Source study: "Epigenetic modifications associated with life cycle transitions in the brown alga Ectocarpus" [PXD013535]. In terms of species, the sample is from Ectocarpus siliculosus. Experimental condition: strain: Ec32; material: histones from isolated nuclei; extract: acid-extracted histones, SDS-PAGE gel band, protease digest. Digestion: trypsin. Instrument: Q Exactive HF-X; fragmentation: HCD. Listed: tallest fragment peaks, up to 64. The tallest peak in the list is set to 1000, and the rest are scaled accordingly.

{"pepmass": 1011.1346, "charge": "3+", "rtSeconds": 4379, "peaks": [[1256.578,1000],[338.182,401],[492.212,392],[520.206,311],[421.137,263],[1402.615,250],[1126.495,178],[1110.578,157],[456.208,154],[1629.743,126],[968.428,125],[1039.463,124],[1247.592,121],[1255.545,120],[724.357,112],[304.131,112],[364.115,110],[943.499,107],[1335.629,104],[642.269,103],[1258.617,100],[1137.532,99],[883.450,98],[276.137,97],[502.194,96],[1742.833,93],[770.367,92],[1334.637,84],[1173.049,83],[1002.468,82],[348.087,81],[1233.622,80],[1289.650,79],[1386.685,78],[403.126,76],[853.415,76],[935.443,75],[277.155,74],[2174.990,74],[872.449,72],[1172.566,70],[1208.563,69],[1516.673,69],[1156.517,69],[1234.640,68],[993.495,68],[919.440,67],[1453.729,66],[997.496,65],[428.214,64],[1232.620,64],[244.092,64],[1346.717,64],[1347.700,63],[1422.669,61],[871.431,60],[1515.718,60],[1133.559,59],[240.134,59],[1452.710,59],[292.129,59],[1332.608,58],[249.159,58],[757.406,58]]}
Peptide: TDM[Oxidation]GVPAASAEDKLNIFESGEEGTLDYR - 0.99
Modifications: oxidation on M3
Theoretical neutral mass: 3030.3764 Da
Mass error: +1.8 ppm
Bond coverage: 15 of 27
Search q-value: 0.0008
Protein match: inorganic diphosphatase (Esi_0100_0072, D8LCB9)
Position in protein: 12-39
Matched peaks:
m/z 240.134: internal PAA
m/z 304.131: internal M[Oxidation]GV
m/z 338.182: y2
m/z 364.115: b3
m/z 403.126: b4-H2O
m/z 421.137: b4
m/z 456.208: b5-CH4SO
m/z 492.212: a5
m/z 502.194: b5-H2O
m/z 520.206: b5
m/z 724.357: y6
m/z 853.415: y7
m/z 993.495: y17++
m/z 1039.463: y9
m/z 1126.495: y10
m/z 1172.566: y21++
m/z 1247.592: y23-H2O++
m/z 1255.545: y11
m/z 1256.578: y23++
m/z 1334.637: y25++
m/z 1402.615: y12
m/z 1515.718: y13
m/z 1516.673: b15
m/z 1629.743: y14
m/z 1742.833: y15